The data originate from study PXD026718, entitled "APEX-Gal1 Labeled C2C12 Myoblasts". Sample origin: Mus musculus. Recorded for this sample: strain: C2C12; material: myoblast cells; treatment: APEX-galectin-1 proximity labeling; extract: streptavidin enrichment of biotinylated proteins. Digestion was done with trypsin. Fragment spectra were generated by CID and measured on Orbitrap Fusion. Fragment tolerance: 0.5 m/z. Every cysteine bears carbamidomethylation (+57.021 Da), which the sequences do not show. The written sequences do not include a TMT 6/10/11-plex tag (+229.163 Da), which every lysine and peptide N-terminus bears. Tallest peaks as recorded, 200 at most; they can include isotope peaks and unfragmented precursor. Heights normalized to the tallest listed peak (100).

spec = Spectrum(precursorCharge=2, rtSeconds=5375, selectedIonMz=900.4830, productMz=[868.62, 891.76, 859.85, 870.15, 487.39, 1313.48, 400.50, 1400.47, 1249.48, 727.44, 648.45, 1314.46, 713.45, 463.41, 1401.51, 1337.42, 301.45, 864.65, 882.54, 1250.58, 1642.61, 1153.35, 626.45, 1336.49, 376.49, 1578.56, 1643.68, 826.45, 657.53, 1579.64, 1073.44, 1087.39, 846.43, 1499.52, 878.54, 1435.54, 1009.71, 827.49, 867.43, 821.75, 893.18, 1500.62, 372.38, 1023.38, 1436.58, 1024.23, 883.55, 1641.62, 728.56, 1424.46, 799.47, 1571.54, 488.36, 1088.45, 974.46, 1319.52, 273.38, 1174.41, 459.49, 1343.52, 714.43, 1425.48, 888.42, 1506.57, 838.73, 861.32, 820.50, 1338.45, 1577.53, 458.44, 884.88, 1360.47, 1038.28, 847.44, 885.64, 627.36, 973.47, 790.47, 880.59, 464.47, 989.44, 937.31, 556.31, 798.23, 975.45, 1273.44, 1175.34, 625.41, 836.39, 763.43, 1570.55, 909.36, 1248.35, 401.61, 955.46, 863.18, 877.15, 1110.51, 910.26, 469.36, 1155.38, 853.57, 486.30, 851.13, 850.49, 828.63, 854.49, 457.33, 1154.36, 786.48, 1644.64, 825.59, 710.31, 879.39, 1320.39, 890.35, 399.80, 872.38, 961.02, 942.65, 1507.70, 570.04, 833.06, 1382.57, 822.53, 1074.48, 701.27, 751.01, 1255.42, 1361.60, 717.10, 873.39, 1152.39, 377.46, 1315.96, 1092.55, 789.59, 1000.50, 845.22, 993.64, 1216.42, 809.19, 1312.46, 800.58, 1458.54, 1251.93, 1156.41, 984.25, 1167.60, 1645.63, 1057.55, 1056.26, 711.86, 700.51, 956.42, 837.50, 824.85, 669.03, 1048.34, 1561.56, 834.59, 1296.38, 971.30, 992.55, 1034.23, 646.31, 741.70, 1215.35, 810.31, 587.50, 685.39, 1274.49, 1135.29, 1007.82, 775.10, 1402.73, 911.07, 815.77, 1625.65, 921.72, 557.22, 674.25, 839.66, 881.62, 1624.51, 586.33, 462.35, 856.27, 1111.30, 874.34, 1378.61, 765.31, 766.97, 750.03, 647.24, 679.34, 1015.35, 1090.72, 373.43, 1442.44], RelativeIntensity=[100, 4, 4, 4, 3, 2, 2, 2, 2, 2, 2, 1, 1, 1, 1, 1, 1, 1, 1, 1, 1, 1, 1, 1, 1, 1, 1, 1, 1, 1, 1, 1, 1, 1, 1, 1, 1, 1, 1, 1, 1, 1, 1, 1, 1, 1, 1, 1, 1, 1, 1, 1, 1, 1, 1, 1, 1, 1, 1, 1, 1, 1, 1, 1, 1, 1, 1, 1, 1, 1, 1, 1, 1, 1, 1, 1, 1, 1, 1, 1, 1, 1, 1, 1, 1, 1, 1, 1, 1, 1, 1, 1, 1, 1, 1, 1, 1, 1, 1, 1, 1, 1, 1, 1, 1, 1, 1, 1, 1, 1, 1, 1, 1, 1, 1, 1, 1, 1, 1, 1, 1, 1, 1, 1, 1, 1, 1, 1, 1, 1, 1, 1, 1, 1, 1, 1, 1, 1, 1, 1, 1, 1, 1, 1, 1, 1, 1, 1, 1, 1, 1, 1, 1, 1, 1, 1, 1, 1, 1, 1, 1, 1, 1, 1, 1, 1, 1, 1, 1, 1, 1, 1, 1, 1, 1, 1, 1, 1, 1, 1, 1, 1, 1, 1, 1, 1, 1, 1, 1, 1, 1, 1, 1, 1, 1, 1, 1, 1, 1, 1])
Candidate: AVSPENM(+15.99)VTYSK, highly likely, 90%
Molecular formula: C73[13C]8H132N16[15N]2O25S
Calculated mass: 1798.9541 Da
Bonds covered: 2 of 11
Marked peaks: 1313.48 = y9 | 1400.47 = y10 | 400.50 = b2 | 487.39 = b3 | 891.76 = precursor-18^2 | 401.61 = b2 13C | 488.36 = b3 13C | 1314.46 = y9 13C | 1401.51 = y10 13C